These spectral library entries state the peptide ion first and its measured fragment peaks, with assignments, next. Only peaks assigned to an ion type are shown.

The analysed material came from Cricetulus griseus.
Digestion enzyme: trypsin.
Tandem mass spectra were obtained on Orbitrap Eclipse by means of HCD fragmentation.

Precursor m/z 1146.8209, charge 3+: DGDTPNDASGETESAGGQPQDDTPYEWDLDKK
173.056 <23> = b2, 212.103 <17> = internal-PN, 216.098 <10> = internal-ASG, 217.082 <21> = internal-DT, 226.119 <22> = internal-QP
274.104 <10> = internal-GDT, 275.208 <47> = y2, 288.083 <57> = b3, 327.130 <44> = internal-PND, 341.146 <17> = internal-PQD
371.120 <22> = b4-H2O, 389.131 <51> = b4, 390.167 <8> = internal-PYE, 390.236 <16> = y3, 398.168 <14> = internal-PNDA
428.178 <8> = internal-DTPN, 456.173 <24> = internal-PQDD, 485.200 <11> = internal-PNDAS, 503.320 <26> = y4, 557.222 <20> = internal-PQDDT
597.297 <18> = y9²⁺, 618.347 <30> = y5, 647.821 <11> = y10²⁺, 691.274 <10> = internal-PYEWD, 768.282 <11> = b8-H2O
786.292 <12> = b8, 804.427 <40> = y6, 866.399 <14> = y14-H2O²⁺, 875.404 <100> = y14²⁺, 930.924 <9> = y15-NH3²⁺
933.470 <23> = y7, 996.456 <12> = y17²⁺, 1075.492 <9> = y19²⁺, 1096.533 <9> = y8, 1193.587 <87> = y9
1294.635 <37> = y10, 1327.084 <18> = y24²⁺, 1327.585 <37> = y24²⁺ iso1, 1362.600 <14> = y25²⁺, 1409.662 <25> = y11
1517.156 <14> = y28-NH3²⁺, 1524.688 <25> = y12, 1525.673 <53> = y28²⁺, 1731.789 <10> = y14-H2O, 1732.787 <11> = y14-NH3
1749.799 <67> = y14
Conf.: 99%

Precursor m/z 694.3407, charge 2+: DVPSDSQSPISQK
129.102 <2> = y1-H2O, 147.113 <3> = y1, 157.097 <3> = internal-PS-CO, 185.092 <5> = internal-PS, 187.108 <15> = a2
215.103 <3> = b2, 258.145 <1> = y2-NH3, 275.172 <2> = y2, 282.109 <2> = internal-PSD-H2O, 300.120 <6> = internal-PSD
362.204 <8> = y3, 387.152 <3> = internal-PSDS, 515.211 <3> = internal-PSDSQ, 572.342 <10> = y5, 578.287 <8> = y11-H2O²⁺
587.292 <100> = y11²⁺, 602.243 <4> = internal-PSDSQS, 659.374 <10> = y6, 770.407 <1> = y7-NH3, 787.432 <3> = y7
874.464 <7> = y8, 989.491 <11> = y9, 1058.513 <2> = y10-H2O, 1076.523 <15> = y10, 1173.576 <15> = y11
Conf.: 99%

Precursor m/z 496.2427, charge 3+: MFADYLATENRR
136.076 <5> = Imm-Y, 175.119 <5> = y1, 191.118 <2> = internal-FA-CO, 219.113 <1> = internal-FA, 251.122 <36> = a2
279.117 <6> = b2, 334.141 <2> = internal-FAD, 350.135 <3> = internal-ADY, 373.700 <2> = y6²⁺, 430.242 <4> = y7²⁺
445.264 <3> = y3, 511.773 <38> = y8²⁺, 557.281 <1> = y4-NH3, 569.287 <19> = y9²⁺, 595.801 <2> = y10-H2O²⁺
604.806 <100> = y10²⁺, 658.328 <4> = y5-NH3, 669.334 <1> = y11-H2O²⁺, 669.831 <2> = y11-NH3²⁺, 675.355 <1> = y5
678.340 <75> = y11²⁺, 729.365 <8> = y6-NH3, 746.392 <2> = y6, 842.449 <3> = y7-NH3
Conf.: 99%